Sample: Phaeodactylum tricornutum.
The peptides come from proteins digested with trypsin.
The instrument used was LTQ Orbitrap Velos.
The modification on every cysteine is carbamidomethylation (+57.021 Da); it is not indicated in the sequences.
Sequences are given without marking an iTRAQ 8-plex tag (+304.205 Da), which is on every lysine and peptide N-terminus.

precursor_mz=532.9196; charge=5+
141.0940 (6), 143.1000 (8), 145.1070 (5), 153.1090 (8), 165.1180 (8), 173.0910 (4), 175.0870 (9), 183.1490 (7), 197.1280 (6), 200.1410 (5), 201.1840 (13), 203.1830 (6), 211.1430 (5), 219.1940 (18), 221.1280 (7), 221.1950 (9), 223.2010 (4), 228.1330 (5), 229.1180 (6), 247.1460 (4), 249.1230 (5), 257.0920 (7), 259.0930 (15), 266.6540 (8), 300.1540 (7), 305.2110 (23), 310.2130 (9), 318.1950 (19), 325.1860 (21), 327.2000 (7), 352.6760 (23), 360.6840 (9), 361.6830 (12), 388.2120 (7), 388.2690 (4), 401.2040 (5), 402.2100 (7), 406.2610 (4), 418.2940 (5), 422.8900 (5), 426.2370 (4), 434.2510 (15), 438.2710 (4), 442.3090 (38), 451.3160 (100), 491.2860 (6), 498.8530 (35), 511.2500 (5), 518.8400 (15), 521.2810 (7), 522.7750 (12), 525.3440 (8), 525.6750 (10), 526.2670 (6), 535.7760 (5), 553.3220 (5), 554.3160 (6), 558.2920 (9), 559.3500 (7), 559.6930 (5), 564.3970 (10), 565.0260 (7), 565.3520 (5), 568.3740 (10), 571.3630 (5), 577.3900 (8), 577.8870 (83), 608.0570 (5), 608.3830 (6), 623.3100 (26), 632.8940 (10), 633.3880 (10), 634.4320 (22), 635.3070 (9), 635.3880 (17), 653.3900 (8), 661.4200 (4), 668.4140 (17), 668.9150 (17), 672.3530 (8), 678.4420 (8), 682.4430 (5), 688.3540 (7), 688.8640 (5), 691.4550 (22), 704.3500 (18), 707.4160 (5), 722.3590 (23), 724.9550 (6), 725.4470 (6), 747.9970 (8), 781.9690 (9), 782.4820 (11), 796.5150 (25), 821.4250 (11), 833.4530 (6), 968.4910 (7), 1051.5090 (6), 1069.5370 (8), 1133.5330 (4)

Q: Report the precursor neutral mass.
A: 2659.562 Da, which is the difference m/z − 1.00728 multiplied by 5.

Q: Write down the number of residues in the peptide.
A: Residues: 16.

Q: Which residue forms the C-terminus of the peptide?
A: K, lysine.

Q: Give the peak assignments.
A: cleaved tag 305.2110 | internal PLN 325.1860 | a1 406.2610 | b1 434.2510 | internal PLNL 438.2710 | y2++ 442.3090 | y1 451.3160 | y3++ 498.8530 | b2 521.2810 | y10+++ 565.0260 | y5++ 577.8870 | y6++ 634.4320 | y7-H2O++ 682.4430 | y7++ 691.4550 | b4-H2O 704.3500 | b4 722.3590 | y8++ 747.9970 | y9++ 796.5150 | b5 821.4250 | b6 968.4910 | b7 1069.5370

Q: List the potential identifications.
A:
* ESNSVFTPLNLSALKK (confident, 99%)

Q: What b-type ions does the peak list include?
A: b1, b2, b4, b5, b6 and b7.

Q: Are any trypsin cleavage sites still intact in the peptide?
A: It contains 1, located after K15.

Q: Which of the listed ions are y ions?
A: y1, y2, y3, y5, y6, y7, y8, y9 and y10.